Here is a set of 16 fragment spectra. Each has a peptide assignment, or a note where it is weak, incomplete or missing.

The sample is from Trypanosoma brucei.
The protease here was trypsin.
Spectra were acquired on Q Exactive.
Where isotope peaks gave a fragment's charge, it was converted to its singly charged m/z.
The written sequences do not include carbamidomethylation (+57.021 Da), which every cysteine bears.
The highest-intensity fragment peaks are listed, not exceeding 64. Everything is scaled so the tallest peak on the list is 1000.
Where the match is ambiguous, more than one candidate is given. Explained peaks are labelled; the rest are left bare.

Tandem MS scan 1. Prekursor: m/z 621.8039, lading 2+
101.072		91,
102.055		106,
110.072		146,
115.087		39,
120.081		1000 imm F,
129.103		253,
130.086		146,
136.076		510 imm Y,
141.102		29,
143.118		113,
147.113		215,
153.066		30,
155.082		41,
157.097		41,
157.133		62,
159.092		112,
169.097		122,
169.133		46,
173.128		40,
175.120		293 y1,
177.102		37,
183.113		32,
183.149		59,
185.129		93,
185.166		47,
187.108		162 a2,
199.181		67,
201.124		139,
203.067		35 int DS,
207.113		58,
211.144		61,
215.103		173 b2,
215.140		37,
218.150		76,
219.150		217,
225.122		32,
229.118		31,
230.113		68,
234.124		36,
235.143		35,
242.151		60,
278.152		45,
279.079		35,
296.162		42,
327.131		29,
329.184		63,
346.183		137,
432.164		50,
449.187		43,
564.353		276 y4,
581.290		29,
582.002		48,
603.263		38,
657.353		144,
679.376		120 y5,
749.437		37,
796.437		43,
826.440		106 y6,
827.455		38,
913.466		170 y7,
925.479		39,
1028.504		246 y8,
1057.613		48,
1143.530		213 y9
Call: VDDSFDYILR 0.99

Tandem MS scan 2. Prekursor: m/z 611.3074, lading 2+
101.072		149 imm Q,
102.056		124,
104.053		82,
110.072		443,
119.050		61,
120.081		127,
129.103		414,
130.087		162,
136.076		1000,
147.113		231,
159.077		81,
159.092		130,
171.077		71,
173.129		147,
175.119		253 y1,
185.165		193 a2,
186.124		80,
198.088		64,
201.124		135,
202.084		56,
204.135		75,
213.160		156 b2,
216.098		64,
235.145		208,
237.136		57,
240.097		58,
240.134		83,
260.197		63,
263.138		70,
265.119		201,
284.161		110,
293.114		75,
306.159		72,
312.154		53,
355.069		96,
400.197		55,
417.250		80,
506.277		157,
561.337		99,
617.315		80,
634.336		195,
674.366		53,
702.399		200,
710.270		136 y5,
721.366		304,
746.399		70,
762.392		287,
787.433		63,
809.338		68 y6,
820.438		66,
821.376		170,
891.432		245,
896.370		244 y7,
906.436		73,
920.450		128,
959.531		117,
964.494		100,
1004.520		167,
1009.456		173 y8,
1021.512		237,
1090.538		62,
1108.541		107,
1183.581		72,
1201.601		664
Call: LVISVCSQCR 0.90

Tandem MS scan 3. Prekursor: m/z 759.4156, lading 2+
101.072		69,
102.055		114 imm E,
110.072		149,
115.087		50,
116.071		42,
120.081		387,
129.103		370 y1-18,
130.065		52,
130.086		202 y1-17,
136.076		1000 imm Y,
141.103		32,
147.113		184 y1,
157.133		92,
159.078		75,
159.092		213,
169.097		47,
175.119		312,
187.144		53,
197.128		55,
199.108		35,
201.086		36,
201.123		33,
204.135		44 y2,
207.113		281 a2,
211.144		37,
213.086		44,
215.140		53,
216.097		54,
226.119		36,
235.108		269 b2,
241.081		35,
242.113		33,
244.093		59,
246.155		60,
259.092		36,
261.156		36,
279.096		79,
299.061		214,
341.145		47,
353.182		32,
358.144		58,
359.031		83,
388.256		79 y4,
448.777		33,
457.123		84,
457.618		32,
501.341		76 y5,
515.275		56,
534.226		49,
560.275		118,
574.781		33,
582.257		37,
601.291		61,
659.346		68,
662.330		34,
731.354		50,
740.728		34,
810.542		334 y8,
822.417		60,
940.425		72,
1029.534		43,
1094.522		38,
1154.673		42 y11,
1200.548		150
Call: YAEENTPLVILAGK 0.99

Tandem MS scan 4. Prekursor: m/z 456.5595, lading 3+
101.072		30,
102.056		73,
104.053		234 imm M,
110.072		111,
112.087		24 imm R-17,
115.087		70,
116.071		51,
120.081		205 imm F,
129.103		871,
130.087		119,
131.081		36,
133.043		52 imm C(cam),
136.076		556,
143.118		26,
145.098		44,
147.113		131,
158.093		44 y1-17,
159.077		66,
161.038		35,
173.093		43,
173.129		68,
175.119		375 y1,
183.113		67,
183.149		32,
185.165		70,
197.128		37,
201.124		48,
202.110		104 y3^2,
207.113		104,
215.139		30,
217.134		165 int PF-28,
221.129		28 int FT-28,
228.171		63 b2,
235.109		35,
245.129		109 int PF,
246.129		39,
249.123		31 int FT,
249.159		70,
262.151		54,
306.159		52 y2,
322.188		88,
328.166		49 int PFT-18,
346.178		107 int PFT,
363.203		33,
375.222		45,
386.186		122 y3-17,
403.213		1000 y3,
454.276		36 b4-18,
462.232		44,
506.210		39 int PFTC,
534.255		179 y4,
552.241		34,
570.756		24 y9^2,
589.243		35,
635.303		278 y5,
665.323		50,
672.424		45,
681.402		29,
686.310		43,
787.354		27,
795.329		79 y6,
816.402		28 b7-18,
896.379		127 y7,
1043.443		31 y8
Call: VKPFTCTMPMR 0.98

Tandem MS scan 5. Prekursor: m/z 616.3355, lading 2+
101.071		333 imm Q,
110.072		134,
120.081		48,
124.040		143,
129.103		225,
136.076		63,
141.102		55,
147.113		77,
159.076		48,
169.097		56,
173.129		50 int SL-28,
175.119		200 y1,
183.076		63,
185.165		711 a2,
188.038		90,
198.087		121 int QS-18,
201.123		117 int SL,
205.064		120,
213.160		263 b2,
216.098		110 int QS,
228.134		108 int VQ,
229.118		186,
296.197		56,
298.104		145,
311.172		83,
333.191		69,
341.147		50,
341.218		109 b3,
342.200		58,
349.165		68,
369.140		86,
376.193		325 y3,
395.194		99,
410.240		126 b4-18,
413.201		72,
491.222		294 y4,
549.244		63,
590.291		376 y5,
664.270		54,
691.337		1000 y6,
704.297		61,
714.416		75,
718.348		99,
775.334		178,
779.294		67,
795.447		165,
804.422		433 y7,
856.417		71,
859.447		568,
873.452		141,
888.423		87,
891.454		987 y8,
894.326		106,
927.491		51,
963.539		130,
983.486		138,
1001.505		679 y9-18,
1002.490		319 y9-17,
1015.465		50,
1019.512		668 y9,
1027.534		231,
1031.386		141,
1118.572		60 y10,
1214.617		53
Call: IVQSLTVDNSR 0.99

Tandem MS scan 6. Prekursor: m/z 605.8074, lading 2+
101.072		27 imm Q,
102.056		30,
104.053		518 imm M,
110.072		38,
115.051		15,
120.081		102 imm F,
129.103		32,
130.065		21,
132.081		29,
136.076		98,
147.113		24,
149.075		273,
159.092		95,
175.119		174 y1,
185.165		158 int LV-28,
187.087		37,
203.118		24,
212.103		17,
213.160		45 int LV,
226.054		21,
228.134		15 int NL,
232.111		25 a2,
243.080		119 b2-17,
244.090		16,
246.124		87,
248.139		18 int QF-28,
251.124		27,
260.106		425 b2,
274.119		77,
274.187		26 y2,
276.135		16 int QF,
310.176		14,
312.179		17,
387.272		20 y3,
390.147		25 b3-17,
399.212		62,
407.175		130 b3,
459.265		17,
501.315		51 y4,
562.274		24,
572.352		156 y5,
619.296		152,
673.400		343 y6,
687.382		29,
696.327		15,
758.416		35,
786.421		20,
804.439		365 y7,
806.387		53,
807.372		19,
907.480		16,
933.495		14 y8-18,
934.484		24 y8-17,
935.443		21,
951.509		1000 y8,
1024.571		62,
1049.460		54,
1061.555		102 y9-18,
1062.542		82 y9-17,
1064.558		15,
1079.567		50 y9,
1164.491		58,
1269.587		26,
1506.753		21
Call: MQFMTANLVR 0.99

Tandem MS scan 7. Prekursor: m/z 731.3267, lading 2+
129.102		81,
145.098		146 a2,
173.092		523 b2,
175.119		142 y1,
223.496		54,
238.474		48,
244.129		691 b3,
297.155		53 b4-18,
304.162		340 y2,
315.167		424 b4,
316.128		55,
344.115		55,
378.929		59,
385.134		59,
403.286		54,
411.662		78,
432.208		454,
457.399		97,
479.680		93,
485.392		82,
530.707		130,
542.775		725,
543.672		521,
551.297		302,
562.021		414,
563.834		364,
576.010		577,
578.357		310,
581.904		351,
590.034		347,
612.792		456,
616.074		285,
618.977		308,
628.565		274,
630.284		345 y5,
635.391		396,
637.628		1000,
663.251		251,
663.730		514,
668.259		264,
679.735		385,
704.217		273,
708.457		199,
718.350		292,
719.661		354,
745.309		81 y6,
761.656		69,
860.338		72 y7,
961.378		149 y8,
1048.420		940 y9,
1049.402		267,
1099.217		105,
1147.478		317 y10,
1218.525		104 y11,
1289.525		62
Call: TAAAVSTDDNPDER 0.99

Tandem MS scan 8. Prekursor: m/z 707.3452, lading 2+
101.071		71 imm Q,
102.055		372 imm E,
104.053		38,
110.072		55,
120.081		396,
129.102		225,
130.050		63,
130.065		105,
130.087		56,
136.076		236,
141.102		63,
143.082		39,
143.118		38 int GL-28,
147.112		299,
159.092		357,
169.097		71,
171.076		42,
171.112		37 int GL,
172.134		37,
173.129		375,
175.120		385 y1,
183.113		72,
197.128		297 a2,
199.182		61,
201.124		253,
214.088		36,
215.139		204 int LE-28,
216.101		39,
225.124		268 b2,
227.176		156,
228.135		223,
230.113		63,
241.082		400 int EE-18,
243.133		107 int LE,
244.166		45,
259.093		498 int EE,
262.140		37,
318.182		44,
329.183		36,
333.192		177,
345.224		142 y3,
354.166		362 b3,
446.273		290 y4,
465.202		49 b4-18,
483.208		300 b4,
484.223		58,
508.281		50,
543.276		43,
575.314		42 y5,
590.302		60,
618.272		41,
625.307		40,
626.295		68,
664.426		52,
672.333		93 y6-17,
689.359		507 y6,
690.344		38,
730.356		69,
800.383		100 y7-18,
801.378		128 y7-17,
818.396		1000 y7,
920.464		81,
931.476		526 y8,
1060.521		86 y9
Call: [-17.0265]-QLEELENETGLR 0.99

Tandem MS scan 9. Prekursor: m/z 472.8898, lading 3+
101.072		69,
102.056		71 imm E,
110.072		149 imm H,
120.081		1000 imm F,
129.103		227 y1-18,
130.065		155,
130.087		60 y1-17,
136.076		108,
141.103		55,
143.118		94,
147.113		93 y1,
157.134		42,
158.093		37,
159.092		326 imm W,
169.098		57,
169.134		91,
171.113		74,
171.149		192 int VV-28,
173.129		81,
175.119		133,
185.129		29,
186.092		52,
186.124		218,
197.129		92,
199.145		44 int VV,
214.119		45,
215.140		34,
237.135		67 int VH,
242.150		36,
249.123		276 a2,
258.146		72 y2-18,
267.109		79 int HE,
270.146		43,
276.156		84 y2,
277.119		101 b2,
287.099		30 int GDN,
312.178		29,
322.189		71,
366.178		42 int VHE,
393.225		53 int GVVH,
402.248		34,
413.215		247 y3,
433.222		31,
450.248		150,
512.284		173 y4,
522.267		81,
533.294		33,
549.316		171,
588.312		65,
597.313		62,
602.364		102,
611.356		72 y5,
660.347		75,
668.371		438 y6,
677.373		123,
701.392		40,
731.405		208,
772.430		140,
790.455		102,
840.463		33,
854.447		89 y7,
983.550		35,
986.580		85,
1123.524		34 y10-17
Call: FEGDNWGVVHEK 0.99

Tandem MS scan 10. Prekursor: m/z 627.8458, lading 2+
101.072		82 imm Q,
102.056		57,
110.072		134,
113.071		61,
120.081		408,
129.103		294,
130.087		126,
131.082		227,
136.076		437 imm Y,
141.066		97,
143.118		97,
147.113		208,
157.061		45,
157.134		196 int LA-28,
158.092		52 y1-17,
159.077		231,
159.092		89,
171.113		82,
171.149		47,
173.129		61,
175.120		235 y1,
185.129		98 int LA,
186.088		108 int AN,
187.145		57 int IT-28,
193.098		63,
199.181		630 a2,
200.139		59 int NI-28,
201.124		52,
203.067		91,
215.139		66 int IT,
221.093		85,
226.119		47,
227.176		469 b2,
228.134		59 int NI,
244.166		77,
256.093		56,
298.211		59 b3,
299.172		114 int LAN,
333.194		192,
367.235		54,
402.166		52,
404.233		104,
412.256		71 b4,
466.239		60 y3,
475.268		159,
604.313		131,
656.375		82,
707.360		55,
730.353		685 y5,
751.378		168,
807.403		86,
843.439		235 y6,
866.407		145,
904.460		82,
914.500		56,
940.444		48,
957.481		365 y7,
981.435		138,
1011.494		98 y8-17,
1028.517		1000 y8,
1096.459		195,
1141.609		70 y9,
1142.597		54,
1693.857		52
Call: ILANITYQYR 0.99

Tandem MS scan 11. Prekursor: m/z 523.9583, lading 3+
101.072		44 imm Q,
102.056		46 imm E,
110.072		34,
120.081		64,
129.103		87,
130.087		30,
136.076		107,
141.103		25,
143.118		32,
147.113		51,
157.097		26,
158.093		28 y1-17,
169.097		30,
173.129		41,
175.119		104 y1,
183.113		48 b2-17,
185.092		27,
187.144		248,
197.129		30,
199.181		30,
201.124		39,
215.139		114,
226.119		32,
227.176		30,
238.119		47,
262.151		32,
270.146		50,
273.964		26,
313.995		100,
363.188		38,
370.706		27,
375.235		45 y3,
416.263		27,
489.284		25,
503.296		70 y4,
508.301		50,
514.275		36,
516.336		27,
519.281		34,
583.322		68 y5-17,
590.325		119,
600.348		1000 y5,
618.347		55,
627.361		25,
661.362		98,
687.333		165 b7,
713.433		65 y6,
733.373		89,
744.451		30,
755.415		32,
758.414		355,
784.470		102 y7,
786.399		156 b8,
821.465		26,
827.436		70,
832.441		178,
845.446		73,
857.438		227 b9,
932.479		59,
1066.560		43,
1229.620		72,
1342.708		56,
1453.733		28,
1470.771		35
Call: KATAEEGVALPQSIR 0.99

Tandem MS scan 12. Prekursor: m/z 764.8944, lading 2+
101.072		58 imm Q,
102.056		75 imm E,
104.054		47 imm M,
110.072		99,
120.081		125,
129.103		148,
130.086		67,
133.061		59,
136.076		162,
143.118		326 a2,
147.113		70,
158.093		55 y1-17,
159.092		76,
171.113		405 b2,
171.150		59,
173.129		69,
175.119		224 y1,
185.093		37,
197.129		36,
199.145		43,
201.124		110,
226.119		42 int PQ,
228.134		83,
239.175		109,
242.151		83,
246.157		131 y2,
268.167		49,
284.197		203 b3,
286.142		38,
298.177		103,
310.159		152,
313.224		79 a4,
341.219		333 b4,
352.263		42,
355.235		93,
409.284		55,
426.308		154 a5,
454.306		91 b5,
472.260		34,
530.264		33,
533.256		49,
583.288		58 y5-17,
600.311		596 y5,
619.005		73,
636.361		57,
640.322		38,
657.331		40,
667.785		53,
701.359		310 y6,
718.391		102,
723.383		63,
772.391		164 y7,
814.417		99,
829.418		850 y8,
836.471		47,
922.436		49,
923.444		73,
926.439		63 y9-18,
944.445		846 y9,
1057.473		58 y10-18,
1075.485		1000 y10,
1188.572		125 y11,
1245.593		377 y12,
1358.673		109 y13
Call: AVLGLMDGATPQEAR 0.99

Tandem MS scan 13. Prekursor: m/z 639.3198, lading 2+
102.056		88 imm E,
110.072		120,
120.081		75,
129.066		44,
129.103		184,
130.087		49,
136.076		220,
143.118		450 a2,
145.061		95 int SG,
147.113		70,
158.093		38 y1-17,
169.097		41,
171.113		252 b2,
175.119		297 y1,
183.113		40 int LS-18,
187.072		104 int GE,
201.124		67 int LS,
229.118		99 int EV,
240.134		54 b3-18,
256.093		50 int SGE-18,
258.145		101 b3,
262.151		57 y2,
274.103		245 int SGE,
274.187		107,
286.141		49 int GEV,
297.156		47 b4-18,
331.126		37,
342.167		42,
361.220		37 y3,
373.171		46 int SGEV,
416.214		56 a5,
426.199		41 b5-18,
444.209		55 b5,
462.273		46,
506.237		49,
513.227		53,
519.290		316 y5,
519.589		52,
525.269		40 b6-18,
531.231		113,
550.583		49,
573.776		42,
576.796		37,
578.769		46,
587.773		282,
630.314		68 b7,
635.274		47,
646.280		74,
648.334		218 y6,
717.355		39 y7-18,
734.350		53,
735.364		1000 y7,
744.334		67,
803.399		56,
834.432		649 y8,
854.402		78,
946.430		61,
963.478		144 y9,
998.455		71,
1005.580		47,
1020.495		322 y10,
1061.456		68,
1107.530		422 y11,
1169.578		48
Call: GLSGEVSEGTVSR 0.99

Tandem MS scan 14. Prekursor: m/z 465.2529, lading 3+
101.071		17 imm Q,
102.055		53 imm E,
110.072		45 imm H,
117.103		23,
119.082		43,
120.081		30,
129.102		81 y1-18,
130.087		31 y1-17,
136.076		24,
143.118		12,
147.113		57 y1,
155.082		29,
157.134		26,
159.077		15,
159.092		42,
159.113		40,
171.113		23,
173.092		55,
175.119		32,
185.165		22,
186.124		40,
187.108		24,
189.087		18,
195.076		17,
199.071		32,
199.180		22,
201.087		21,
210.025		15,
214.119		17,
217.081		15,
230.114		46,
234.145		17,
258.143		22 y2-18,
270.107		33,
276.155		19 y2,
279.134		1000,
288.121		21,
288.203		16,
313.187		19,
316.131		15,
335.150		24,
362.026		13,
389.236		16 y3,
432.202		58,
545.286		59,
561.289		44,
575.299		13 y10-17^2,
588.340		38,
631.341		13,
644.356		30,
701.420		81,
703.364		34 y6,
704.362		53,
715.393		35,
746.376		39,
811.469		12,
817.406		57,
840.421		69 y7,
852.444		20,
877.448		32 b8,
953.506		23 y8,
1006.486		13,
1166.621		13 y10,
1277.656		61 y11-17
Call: VQNVLHGEQLEK 0.90

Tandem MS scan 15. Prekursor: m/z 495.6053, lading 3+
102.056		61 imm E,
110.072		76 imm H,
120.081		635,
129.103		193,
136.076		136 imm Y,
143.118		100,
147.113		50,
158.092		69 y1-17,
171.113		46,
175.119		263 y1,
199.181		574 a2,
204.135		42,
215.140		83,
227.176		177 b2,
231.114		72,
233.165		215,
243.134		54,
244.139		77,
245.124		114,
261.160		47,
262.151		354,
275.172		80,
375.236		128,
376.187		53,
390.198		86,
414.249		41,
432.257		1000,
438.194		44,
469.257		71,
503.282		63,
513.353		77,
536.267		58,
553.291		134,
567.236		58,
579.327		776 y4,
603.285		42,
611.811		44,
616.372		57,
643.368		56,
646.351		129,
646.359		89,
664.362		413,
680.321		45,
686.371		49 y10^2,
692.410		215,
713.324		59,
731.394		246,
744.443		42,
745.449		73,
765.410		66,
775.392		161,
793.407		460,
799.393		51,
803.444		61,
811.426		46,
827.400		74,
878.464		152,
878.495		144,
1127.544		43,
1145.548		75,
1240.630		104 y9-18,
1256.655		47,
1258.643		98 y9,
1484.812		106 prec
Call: LLREHQELQYR 0.75; alternatively something unlisted 0.25

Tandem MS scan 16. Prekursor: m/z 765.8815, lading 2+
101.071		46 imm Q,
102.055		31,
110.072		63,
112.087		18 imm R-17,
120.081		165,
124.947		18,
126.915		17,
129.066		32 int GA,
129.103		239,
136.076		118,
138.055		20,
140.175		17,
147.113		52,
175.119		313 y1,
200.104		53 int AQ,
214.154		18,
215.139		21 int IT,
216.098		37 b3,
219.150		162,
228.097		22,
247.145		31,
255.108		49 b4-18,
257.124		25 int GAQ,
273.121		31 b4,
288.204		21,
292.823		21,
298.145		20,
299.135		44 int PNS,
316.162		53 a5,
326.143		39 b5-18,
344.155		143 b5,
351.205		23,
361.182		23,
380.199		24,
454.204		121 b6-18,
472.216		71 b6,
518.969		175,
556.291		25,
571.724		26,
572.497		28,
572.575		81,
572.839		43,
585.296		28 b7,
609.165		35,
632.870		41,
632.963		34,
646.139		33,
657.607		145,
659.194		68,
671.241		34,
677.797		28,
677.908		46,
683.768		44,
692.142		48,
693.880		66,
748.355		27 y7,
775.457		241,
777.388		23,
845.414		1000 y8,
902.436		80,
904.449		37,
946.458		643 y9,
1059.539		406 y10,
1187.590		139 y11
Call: SGAGAQITPNSASVDR 0.99